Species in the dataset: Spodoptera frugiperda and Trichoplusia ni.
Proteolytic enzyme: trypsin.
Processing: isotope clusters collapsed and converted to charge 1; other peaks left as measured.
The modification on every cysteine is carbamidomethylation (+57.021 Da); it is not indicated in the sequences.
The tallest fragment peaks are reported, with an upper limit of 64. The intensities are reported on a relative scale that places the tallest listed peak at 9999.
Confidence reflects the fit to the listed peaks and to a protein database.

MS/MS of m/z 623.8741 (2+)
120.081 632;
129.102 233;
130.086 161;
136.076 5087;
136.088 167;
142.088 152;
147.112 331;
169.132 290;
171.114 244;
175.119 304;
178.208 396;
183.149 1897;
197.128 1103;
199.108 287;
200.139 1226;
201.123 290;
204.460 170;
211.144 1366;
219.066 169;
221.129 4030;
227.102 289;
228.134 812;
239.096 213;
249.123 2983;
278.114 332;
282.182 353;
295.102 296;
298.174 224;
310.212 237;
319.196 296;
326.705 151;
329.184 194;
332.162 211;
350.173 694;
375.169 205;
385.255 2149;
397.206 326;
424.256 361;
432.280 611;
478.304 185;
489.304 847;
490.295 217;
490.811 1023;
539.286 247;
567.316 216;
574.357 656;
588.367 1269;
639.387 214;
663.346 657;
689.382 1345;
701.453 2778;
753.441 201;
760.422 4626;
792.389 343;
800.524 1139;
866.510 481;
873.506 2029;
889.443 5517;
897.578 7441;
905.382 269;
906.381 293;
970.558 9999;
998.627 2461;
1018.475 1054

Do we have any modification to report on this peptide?
No, there is none to report.

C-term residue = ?
K, lysine.

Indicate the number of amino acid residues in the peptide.
12 amino acid residues.

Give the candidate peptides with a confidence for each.
TFTPVLVGTALK 99%

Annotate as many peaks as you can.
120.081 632 Imm-F;
129.102 233 y1-H2O;
130.086 161 y1-NH3;
136.076 5087 ?;
136.088 167 ?;
142.088 152 ?;
147.112 331 y1;
169.132 290 ?;
171.114 244 ?;
175.119 304 ?;
178.208 396 ?;
183.149 1897 ?;
197.128 1103 ?;
199.108 287 ?;
200.139 1226 ?;
201.123 290 ?;
204.460 170 ?;
211.144 1366 ?;
219.066 169 ?;
221.129 4030 a2;
227.102 289 ?;
228.134 812 ?;
239.096 213 ?;
249.123 2983 b2;
278.114 332 ?;
282.182 353 ?;
295.102 296 ?;
298.174 224 int(TPV);
310.212 237 int(PVL);
319.196 296 ?;
326.705 151 ?;
329.184 194 int(VGTA);
332.162 211 b3-H2O;
350.173 694 b3;
375.169 205 ?;
385.255 2149 ?;
397.206 326 ?;
424.256 361 ?;
432.280 611 y4;
478.304 185 ?;
489.304 847 y5;
490.295 217 ?;
490.811 1023 y10-H2O++;
539.286 247 ?;
567.316 216 ?;
574.357 656 ?;
588.367 1269 y6;
639.387 214 ?;
663.346 657 ?;
689.382 1345 ?;
701.453 2778 y7;
753.441 201 ?;
760.422 4626 ?;
792.389 343 ?;
800.524 1139 y8;
866.510 481 ?;
873.506 2029 ?;
889.443 5517 ?;
897.578 7441 y9;
905.382 269 ?;
906.381 293 ?;
970.558 9999 ?;
998.627 2461 y10;
1018.475 1054 ?